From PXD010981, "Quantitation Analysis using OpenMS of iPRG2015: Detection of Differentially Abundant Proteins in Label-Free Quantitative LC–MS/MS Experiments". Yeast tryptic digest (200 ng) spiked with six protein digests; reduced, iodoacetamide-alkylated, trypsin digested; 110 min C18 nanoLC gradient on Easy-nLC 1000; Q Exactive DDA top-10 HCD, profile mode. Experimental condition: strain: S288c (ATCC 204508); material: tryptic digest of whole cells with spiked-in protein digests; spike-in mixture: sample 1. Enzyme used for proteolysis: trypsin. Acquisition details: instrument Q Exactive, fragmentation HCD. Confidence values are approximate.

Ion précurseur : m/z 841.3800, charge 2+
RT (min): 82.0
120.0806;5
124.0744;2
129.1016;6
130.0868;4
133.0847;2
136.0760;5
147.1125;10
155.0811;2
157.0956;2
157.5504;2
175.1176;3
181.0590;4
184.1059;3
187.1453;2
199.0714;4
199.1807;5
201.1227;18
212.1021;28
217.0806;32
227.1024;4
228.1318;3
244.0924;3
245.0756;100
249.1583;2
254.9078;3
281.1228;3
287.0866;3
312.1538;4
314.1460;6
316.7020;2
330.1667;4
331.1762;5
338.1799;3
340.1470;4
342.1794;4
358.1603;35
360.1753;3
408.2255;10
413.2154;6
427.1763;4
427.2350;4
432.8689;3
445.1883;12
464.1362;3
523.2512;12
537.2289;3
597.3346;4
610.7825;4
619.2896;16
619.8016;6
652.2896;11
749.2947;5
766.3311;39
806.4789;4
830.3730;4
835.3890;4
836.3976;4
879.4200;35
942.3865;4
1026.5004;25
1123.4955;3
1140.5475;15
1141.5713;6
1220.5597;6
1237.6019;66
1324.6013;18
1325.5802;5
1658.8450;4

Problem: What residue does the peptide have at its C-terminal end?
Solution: Lysine [K].

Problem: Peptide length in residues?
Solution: It contains 14 residues.

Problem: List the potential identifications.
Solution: DELSPNFLNEDNFK [strong, 90%]

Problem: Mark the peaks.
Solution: [(147.11, "y1"), (408.23, "y3"), (523.25, "y4"), (652.29, "y5"), (766.33, "y6"), (879.42, "y7"), (1026.50, "y8"), (1140.55, "y9"), (1237.60, "y10"), (619.29, "y10(2+)"), (1324.60, "y11"), (245.08, "b2"), (358.16, "b3"), (445.19, "b4"), (129.10, "y1-H2O"), (130.09, "y1-NH3"), (1123.50, "y9-NH3"), (1220.56, "y10-NH3"), (610.78, "y10-NH3(2+)"), (340.15, "b3-H2O"), (427.18, "b4-H2O"), (217.08, "a2"), (330.17, "a3"), (184.11, "internal-PN-CO"), (201.12, "internal-LS"), (212.10, "internal-PN"), (228.13, "internal-LN"), (244.09, "internal-NE"), (120.08, "imm(F)")]